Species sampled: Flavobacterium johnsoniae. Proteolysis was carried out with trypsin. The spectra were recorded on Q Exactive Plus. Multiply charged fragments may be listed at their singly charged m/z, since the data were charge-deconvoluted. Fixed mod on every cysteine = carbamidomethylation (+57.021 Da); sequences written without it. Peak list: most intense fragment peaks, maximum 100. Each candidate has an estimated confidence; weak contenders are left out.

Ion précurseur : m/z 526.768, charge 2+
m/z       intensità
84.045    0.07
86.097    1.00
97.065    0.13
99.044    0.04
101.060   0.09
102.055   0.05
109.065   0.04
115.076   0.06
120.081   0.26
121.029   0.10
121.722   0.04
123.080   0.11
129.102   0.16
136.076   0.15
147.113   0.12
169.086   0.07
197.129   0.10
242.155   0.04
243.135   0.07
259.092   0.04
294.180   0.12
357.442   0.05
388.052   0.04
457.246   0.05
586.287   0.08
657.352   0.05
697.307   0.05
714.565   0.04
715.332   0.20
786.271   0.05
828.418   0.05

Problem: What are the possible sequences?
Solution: (-17.03)-QLLEEYFK
Conf.: 0.99

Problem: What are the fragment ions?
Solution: a1 = 84.045, imm(L/I) = 86.097, imm(E) = 102.055, imm(F) = 120.081, y1-H2O = 129.102, imm(Y) = 136.076, y1 = 147.113, a2 = 197.129, int. LE = 243.135, int. EE = 259.092, y2 = 294.180, y3 = 457.246, y4 = 586.287, y5 = 715.332, y6 = 828.418